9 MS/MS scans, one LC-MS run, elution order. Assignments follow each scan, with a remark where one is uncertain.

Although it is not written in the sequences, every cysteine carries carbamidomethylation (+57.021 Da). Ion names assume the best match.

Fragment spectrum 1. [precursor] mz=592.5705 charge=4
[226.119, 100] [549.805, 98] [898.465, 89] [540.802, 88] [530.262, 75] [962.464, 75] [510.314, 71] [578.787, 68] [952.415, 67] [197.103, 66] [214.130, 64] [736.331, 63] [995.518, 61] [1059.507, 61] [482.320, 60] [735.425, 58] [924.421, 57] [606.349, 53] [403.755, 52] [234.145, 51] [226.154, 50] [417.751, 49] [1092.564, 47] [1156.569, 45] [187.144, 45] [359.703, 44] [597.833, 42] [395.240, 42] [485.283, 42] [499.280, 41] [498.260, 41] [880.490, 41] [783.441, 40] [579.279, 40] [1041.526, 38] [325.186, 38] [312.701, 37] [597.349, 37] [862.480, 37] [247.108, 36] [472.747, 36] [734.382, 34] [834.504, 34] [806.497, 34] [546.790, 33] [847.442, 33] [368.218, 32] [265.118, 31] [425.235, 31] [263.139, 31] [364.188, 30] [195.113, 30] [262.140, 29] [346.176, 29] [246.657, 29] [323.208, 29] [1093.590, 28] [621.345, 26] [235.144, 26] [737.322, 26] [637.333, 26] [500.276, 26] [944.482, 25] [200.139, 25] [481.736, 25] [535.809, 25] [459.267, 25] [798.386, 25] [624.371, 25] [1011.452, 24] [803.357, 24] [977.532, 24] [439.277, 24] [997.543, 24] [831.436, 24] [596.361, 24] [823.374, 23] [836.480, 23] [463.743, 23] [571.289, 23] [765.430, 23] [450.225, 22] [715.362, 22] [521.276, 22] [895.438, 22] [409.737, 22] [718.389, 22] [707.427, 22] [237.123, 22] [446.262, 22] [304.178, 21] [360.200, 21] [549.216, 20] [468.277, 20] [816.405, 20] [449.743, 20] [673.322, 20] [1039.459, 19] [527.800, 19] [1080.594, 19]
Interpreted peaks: nothing assigned
Best hit: none found
Observed mass: 2366.253 Da

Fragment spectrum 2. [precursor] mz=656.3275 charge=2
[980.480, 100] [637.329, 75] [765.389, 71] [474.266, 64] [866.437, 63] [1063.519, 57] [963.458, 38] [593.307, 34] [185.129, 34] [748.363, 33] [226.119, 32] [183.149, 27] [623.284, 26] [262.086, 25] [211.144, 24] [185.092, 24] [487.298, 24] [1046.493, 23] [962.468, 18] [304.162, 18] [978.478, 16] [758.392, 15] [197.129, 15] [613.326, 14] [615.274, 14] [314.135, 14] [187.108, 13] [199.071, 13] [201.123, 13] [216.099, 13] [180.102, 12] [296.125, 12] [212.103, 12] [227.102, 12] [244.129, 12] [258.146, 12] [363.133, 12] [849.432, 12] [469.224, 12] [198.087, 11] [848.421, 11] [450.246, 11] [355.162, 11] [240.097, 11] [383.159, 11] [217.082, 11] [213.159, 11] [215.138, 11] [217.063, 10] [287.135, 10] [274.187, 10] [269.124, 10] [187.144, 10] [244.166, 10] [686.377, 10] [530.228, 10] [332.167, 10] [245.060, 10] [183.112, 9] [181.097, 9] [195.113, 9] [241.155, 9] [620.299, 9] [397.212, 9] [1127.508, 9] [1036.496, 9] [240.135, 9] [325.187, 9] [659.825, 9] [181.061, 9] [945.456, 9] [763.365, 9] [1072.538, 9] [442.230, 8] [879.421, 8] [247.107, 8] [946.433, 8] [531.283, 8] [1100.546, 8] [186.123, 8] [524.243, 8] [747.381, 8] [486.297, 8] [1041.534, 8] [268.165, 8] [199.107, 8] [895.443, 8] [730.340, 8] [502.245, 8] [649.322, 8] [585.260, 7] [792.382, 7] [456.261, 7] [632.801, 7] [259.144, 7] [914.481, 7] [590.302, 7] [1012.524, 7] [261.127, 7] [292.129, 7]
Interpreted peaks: 185.129: b(2)+, 268.165: b(3)-CH4SO+, 287.135: y(2)-NH3+, 304.162: y(2)+, 332.167: b(3)+, 363.133: internal M(ox)NT, 456.261: y(4)-H2O+, 474.266: y(4)+, 530.228: b(5)-NH3+, 620.299: y(5)-NH3+, 637.329: y(5)+, 747.381: y(6)-H2O+, 748.363: y(6)-NH3+, 765.389: y(6)+, 848.421: y(7)-H2O+, 866.437: y(7)+, 962.468: y(8)-H2O+, 963.458: y(8)-NH3+, 980.480: y(8)+, 1063.519: y(9)-CH4SO+, 1127.508: y(9)+
Best hit: ALM(ox)NTQYGLER, fairly confident
Modified residues: oxidation on M3; Theoretical neutral mass: 1310.6289 Da; Observed mass: 1310.640 Da

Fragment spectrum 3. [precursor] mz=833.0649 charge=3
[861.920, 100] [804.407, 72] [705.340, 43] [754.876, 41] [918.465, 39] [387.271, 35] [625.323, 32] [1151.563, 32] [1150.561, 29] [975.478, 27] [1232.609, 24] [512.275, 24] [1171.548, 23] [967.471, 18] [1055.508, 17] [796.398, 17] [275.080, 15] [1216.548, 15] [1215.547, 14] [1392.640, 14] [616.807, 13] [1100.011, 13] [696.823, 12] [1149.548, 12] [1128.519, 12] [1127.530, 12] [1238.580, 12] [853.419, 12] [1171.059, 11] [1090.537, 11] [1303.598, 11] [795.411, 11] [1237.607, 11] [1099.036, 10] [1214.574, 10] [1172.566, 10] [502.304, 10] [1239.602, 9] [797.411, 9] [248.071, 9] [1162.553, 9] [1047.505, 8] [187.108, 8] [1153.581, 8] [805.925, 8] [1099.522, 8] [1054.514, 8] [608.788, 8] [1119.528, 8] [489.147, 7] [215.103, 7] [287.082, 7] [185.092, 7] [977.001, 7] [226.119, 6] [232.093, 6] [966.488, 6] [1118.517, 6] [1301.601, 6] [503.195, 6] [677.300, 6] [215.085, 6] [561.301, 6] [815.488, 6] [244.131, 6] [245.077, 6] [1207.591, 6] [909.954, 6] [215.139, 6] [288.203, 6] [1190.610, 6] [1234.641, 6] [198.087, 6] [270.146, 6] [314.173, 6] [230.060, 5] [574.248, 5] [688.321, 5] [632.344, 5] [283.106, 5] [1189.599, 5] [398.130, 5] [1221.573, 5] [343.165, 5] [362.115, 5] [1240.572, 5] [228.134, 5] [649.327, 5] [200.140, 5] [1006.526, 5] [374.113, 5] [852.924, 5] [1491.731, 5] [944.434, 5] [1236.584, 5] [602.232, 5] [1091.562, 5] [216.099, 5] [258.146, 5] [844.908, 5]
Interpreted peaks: 187.108: internal VS, 200.140: internal NI-CO, 215.103: internal DV, 226.119: b(3)-H2O+, 228.134: internal NI, 230.060: internal SC-H2O, 232.093: internal SGS, 244.131: b(3)+, 248.071: internal SC, 275.080: internal CN, 288.203: y(2)+, 314.173: internal DVV, 362.115: internal SCN, 387.271: y(3)+, 502.304: y(4)+, 503.195: internal CNID, 512.275: y(9)++, 616.807: y(11)-NH3++, 625.323: y(11)++, 696.823: y(12)-NH3++, 705.340: y(12)++, 754.876: y(13)++, 795.411: y(14)-H2O++, 804.407: y(14)++, 852.924: y(15)-H2O++, 853.419: y(15)-NH3++, 861.920: y(15)++, 909.954: y(16)-NH3++, 918.465: y(16)++, 966.488: y(17)-H2O++, 975.478: y(17)++, 1006.526: y(9)-NH3+, 1055.508: y(18)++, 1099.036: y(19)++, 1118.517: y(20)-H2O++, 1127.530: y(20)++, 1171.059: y(21)++, 1232.609: y(11)-NH3+, 1392.640: y(12)-NH3+, 1491.731: y(13)-NH3+
Best hit: GVSGSCNIDVVCPEGNGHRDVIR, confident
Modified residues: only the fixed ones; Theoretical neutral mass: 2496.1598 Da; Observed mass: 2496.173 Da

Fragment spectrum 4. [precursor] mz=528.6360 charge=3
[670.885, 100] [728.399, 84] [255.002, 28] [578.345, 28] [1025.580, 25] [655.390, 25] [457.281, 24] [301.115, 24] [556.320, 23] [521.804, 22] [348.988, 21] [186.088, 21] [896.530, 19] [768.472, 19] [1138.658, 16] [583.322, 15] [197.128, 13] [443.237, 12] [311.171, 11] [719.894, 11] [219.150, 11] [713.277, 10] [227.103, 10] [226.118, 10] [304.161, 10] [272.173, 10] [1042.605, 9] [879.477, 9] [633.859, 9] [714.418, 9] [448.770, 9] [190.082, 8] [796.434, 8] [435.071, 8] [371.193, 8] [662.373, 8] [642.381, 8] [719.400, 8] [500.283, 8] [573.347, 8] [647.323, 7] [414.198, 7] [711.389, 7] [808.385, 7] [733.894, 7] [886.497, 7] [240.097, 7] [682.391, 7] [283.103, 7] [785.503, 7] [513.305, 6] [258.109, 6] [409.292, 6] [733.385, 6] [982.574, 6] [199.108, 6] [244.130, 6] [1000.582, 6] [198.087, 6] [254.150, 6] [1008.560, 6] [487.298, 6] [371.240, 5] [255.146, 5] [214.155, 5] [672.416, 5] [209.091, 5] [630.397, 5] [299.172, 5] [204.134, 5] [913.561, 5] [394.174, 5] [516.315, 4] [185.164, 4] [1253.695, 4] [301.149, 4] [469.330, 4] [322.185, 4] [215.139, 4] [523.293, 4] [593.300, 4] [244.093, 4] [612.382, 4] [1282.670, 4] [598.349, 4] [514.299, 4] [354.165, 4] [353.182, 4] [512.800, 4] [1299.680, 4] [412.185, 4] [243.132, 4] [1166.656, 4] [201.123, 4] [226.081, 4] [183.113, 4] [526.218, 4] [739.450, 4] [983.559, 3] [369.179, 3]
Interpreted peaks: 186.088: internal GQ, 215.139: internal IE-CO, 226.118: b(2)-H2O+, 227.103: b(2)-NH3+, 240.097: internal EQ-H2O, 243.132: internal IE, 244.130: b(2)+, 258.109: internal EQ, 299.172: internal GQI, 301.115: internal DGQ, 301.149: b(3)+, 304.161: y(2)+, 353.182: internal QIE-H2O, 371.193: internal QIE, 412.185: b(4)-NH3+, 414.198: internal DGQI, 443.237: y(3)-NH3+, 448.770: y(7)-NH3++, 457.281: y(7)++, 512.800: y(8)-H2O++, 521.804: y(8)++, 556.320: y(4)-NH3+, 573.347: y(4)+, 578.345: y(9)++, 633.859: y(10)-NH3++, 642.381: y(10)++, 655.390: y(5)-NH3+, 662.373: y(11)-NH3++, 670.885: y(11)++, 672.416: y(5)+, 719.400: y(12)-H2O++, 719.894: y(12)-NH3++, 728.399: y(12)++, 768.472: y(6)-NH3+, 785.503: y(6)+, 896.530: y(7)-NH3+, 913.561: y(7)+, 1025.580: y(8)-NH3+, 1042.605: y(8)+, 1138.658: y(9)-NH3+
Best hit: KDGQIEQLVLRER, confident
Modified residues: none; Theoretical neutral mass: 1582.8791 Da; Observed mass: 1582.886 Da

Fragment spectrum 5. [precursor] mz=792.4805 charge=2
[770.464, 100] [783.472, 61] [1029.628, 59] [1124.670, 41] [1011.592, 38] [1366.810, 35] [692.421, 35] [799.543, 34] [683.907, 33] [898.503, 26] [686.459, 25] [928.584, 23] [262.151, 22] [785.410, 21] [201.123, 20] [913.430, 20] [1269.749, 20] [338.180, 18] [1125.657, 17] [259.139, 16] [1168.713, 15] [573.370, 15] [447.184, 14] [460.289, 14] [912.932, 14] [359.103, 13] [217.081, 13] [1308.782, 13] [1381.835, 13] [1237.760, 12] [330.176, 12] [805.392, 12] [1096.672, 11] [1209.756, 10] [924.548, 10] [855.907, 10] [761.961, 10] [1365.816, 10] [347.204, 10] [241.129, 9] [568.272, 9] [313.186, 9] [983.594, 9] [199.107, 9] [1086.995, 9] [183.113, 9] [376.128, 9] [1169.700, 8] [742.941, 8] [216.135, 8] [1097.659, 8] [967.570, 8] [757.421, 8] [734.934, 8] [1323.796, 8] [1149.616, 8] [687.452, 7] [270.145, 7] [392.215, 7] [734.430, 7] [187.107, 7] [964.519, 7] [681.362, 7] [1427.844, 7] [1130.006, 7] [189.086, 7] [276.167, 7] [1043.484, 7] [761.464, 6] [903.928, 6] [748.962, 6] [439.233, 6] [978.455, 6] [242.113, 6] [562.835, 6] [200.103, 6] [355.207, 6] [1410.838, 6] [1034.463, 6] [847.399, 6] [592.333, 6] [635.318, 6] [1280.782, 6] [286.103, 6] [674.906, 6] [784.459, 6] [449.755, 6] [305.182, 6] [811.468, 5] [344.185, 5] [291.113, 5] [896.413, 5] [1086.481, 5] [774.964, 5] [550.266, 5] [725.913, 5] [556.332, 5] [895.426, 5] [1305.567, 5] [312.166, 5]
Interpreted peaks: 183.113: b(2)-H2O+, 199.107: internal TP, 201.123: b(2)+, 259.139: y(2)-NH3+, 276.167: y(2)+, 330.176: y(3)-NH3+, 347.204: y(3)+, 355.207: internal PTR, 449.755: b(8)++, 460.289: y(4)+, 562.835: b(10)++, 573.370: y(5)+, 683.907: y(12)-NH3++, 686.459: y(6)+, 692.421: y(12)++, 734.430: y(13)-NH3++, 734.934: y(13)-NH3++ 13C, 742.941: y(13)++, 757.421: a(7)+, 783.472: p-H2O++, 785.410: b(7)+, 799.543: y(7)+, 898.503: b(8)+, 928.584: y(8)+, 983.594: a(9)+, 1011.592: b(9)+, 1029.628: y(9)+, 1096.672: a(10)+, 1124.670: b(10)+, 1168.713: y(10)-NH3+, 1209.756: a(11)+, 1237.760: b(11)+, 1269.749: y(11)-NH3+, 1308.782: b(12)+, 1365.816: y(12)-H2O+, 1366.810: y(12)-NH3+
Best hit: VTPTRTEIIILATR, confident
Modified residues: none; Theoretical neutral mass: 1582.9406 Da; Observed mass: 1582.946 Da

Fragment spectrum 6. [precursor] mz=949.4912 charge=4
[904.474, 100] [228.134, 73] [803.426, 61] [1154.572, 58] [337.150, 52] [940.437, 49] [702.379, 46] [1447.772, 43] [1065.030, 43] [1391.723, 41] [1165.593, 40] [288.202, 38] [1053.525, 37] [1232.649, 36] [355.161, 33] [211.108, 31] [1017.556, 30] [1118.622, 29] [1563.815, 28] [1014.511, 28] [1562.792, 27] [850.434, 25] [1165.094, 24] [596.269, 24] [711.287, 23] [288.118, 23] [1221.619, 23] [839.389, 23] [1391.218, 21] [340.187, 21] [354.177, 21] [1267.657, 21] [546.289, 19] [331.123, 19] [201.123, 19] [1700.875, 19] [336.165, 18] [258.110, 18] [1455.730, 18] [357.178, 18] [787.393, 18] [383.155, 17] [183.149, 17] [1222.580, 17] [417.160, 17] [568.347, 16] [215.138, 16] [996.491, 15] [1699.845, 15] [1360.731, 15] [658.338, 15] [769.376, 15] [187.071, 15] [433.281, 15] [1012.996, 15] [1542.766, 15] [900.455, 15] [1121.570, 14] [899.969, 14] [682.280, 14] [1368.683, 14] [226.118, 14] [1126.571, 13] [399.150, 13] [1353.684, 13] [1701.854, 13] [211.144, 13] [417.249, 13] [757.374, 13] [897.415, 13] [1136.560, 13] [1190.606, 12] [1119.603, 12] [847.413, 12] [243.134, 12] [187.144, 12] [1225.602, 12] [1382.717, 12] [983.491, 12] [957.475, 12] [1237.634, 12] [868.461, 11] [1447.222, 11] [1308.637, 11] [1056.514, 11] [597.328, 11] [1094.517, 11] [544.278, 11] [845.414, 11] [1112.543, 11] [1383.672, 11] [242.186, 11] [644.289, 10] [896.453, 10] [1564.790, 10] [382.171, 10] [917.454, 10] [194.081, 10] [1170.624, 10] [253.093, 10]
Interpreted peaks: 183.149: internal PL-CO, 187.071: internal GE, 187.144: internal TL-CO, 201.123: internal IS, 211.108: b(2)-NH3+, 211.144: internal PL, 215.138: internal TL, 228.134: b(2)+, 242.186: internal IK, 243.134: internal EI, 253.093: internal HD, 258.110: internal QE, 288.118: internal ETG, 288.202: y(2)+, 331.123: internal SQD, 340.187: internal EPL, 357.178: b(3)+, 417.160: internal ETGE, 417.249: y(3)+, 546.289: y(4)+, 644.289: b(6)+, 702.379: y(6)+, 757.374: b(7)+, 803.426: y(7)+, 850.434: y(15)++, 868.461: b(16)-H2O++, 899.969: y(16)++, 904.474: y(8)+, 957.475: y(17)++, 996.491: b(9)-H2O+, 1012.996: y(18)-NH3++, 1014.511: b(9)+, 1017.556: y(9)+, 1056.514: y(19)-NH3++, 1065.030: y(19)++, 1121.570: y(20)++, 1165.094: y(21)++, 1165.593: b(21)-H2O++, 1221.619: y(22)++, 1232.649: y(11)+, 1353.684: b(12)+, 1360.731: y(12)+, 1382.717: y(25)-NH3++, 1391.218: y(25)++, 1391.723: y(25)++ 13C, 1447.222: y(26)-NH3++, 1447.772: y(13)+, 1455.730: y(26)++, 1562.792: y(14)+, 1699.845: y(15)+
Best hit: VQETGEIKEPLEISISQDVHDSKNTLTTGVEEIR, confident
Modified residues: none; Theoretical neutral mass: 3793.9222 Da; Observed mass: 3793.936 Da

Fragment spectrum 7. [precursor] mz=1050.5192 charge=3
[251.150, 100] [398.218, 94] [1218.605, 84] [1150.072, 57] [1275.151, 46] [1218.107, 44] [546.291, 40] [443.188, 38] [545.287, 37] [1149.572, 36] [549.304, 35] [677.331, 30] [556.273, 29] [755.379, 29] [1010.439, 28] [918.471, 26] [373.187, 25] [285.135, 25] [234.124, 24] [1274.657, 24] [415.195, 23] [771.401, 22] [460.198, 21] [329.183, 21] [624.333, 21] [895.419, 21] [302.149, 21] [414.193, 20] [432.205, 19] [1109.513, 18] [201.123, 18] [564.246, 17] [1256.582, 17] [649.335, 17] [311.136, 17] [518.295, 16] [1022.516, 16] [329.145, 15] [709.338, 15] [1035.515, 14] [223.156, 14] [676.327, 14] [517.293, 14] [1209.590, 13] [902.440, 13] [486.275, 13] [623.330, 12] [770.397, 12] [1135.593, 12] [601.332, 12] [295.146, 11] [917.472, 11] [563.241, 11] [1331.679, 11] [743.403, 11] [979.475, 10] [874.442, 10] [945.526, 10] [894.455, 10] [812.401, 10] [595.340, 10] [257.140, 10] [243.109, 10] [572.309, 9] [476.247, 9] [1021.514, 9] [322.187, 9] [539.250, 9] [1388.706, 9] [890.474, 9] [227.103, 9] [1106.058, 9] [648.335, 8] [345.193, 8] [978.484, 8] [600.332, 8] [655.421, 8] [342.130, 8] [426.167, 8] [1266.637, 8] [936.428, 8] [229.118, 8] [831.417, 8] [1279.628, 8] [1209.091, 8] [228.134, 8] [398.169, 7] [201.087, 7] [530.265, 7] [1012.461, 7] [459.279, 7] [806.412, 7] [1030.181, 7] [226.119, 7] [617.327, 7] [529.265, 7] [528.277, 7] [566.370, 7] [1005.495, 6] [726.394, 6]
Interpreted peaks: nothing assigned
Best hit: no confident match
Observed mass: 3148.536 Da

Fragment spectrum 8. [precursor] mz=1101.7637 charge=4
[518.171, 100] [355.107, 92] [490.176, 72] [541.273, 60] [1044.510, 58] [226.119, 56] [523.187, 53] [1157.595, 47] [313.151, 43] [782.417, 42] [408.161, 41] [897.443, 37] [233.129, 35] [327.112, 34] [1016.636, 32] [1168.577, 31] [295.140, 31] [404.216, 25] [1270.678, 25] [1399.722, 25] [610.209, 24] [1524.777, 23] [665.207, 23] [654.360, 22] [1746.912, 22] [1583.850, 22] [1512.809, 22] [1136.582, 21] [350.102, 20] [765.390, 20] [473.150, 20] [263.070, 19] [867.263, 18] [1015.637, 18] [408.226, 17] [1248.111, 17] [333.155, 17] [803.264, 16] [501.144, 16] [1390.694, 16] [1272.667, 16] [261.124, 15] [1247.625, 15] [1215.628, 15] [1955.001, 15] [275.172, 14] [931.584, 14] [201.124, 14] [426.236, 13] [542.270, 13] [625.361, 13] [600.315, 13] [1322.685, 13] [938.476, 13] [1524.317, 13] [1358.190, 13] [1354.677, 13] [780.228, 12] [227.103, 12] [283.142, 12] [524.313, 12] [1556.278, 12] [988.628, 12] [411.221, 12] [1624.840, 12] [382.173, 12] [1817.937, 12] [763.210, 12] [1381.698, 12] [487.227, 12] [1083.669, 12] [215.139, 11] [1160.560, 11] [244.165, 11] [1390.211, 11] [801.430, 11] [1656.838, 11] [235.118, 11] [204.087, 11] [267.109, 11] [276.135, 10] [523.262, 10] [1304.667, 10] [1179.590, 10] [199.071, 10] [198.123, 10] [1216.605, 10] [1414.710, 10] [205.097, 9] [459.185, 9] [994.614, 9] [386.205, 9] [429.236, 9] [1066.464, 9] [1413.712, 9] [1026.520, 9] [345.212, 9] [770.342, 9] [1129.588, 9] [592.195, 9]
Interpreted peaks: 201.124: y(2)-NH3+, 275.172: y(3)+, 295.140: internal SPQ-H2O, 313.151: internal SPQ, 333.155: internal GFQ, 355.107: b(3)-NH3+, 386.205: y(4)-H2O+, 404.216: y(4)+, 426.236: internal PQSI, 518.171: b(4)-NH3+, 523.262: y(5)-H2O+, 541.273: y(5)+, 654.360: y(6)+, 765.390: y(7)-NH3+, 782.417: y(7)+, 897.443: y(8)+, 1044.510: y(9)+, 1136.582: y(20)-CH4SO++, 1157.595: y(10)+, 1168.577: y(20)++, 1179.590: y(32)+++, 1247.625: y(22)++, 1270.678: y(11)+, 1322.685: y(24)-CH4SO++, 1354.677: y(24)++, 1358.190: y(25)-CH4SO++, 1381.698: y(12)-H2O+, 1390.211: y(25)++, 1399.722: y(12)+, 1512.809: y(13)+, 1556.278: y(28)++, 1583.850: y(14)+, 1746.912: y(15)+, 1817.937: y(16)+, 1955.001: y(17)+
Best hit: CNPYMDSPQSIGFQATISAPHM(ox)HAYALELLFDQLHEGAK, fairly confident
Modified residues: oxidation on M22; Theoretical neutral mass: 4403.0449 Da; Observed mass: 4403.026 Da

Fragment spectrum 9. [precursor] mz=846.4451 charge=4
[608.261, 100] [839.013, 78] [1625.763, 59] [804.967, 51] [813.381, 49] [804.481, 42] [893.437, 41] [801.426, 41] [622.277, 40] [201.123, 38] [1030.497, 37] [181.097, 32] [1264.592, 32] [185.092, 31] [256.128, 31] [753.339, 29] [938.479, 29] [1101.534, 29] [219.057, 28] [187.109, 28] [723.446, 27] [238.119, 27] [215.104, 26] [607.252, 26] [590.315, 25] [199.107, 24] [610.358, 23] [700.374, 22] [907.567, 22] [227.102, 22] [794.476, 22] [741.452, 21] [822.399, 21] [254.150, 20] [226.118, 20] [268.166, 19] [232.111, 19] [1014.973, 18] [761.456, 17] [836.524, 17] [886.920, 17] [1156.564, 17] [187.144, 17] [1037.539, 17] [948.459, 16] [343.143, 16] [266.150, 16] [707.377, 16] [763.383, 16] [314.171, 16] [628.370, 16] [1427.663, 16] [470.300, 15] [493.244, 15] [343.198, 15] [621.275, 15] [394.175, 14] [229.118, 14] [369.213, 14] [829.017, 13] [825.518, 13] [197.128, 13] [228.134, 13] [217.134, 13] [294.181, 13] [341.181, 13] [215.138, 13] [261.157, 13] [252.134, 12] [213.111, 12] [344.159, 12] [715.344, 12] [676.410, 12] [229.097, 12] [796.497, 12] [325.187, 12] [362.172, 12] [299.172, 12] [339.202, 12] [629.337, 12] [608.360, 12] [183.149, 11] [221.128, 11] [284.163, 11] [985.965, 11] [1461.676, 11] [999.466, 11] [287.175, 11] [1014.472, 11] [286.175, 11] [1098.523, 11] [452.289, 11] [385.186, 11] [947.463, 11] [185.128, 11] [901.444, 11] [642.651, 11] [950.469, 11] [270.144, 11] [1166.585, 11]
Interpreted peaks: 238.119: y(4)-H2O++, 254.150: b(3)-H2O+, 256.128: internal GPT, 266.150: internal PSV-H2O, 268.166: internal TLA-H2O, 284.163: internal PSV, 286.175: internal TLA, 341.181: internal PSVG, 343.198: internal GTLA, 344.159: internal PTY-H2O, 362.172: internal PTY, 493.244: y(4)+, 610.358: b(7)-H2O+, 628.370: b(7)+, 707.377: y(6)+, 723.446: b(8)-H2O+, 741.452: b(8)+, 813.381: y(14)++, 822.399: y(7)+, 836.524: b(9)-H2O+, 886.920: y(15)++, 893.437: y(8)+, 907.567: b(10)-H2O+, 985.965: y(17)++, 1014.472: y(18)++, 1014.973: y(18)++ 13C, 1030.497: y(9)+, 1098.523: y(20)-H2O++, 1101.534: y(10)+, 1264.592: y(11)+, 1427.663: y(12)+, 1625.763: y(14)+
Best hit: LGTLATALLAFPSVGPTFPTYYAHADTLCSVK, fairly confident
Modified residues: only the fixed ones; Theoretical neutral mass: 3381.7319 Da; Observed mass: 3381.751 Da

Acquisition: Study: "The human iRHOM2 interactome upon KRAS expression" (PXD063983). organism=Homo sapiens. Anti-HA immunoprecipitation from DDM RIPA lysates; on-bead urea denaturation, TCEP/chloroacetamide, LysC/trypsin digest, HLB desalting; nanoLC C18 50 cm, 60 min gradient, Q Exactive DDA top10 HCD. Recorded for this sample: material: cells (anti-HA immunoprecipitate); genotype: HA-iRhom2 wild type; treatment: KRAS G12V expression; medium: DMEM high glucose with 10% FBS; extract: anti-HA pull-down, on-bead tryptic digest. The proteins underwent trypsin digestion. Mass spectrometer Q Exactive, fragmentation HCD.